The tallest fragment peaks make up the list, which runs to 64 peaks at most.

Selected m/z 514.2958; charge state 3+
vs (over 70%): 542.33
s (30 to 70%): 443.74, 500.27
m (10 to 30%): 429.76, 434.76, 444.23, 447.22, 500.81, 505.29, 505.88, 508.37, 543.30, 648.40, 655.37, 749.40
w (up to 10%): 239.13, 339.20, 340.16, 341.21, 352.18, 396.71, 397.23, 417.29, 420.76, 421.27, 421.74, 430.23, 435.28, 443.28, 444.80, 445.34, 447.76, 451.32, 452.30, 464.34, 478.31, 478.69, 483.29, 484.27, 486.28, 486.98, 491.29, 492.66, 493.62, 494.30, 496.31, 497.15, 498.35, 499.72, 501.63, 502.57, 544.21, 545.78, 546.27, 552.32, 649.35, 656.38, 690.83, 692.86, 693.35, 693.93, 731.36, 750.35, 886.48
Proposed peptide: [+304.2071]-LTETHLPAQAR, secure, 98%
Formula: C61[13C]7H114N18[15N]2O20
Precursor mass error: -2.5 ppm
Intensity explained: 60%
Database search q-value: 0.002
Protein's organism: Homo sapiens
Measured neutral mass: 1539.866 Da
Order taken from the database: L1-E3, P7-R11
Labelled peaks: 542.33 is y5, 443.74 is b5++, 500.27 is b6++, 543.30 is y5 M+1, 655.37 is y6, 648.40 is b3 or b9++, 749.40 is b4, 434.76 is b5-H2O++, 447.22 is y8++, 508.37 is precursor-H2O+++, 750.35 is b4 M+1, 656.38 is y6 M+1, 396.71 is y7++, 886.48 is b5

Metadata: The specimen is from Homo sapiens. The sample: strain: Ramos; material: cells; extract: streptavidin enrichment of probe-labelled proteins (protein-directed ABPP); method: TMT multiplex, MS3, Orbitrap; multiplexed conditions: DMSO or competitors FWG-1A, FWG-1B, FWG-2A, FWG-2B (50 µM, 3 h) followed by alkyne probes FWG-3A, FWG-3B, FWG-4A, FWG-4B (10 µM, 1 h); fraction: 06. Enzyme: trypsin. Precursor fragmentation: CID. MS2 resolution: low (0.5 m/z tolerance).